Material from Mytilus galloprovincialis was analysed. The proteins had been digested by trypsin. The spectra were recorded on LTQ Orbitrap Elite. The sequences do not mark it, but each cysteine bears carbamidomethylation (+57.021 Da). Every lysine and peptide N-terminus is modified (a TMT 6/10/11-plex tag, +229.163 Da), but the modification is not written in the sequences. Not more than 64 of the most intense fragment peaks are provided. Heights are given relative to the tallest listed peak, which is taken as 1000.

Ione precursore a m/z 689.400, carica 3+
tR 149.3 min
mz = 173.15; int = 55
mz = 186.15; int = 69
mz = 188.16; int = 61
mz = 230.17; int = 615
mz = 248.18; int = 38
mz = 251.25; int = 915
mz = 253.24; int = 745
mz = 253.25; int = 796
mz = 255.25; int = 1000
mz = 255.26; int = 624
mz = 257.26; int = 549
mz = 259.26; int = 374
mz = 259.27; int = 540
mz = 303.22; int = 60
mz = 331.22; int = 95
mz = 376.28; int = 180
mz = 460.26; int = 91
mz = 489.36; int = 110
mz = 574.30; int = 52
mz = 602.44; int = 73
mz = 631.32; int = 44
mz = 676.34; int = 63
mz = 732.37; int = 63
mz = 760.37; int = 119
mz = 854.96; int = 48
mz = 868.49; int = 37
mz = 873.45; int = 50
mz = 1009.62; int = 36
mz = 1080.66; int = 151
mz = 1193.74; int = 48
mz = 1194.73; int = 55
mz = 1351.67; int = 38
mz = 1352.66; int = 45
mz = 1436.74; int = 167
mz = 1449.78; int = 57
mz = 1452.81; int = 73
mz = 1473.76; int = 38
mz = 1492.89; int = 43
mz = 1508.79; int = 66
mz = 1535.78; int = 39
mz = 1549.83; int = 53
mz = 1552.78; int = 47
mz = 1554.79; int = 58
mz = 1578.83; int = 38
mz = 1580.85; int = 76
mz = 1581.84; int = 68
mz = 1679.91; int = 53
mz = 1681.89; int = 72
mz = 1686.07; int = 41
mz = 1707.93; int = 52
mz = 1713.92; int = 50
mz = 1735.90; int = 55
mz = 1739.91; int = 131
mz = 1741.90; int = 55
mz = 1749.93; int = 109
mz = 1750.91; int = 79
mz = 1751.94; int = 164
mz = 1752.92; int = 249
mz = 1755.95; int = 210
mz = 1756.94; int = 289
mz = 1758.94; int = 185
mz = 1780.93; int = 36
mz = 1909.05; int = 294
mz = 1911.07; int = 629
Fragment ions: no ion series assigned
Proposed sequence: unassigned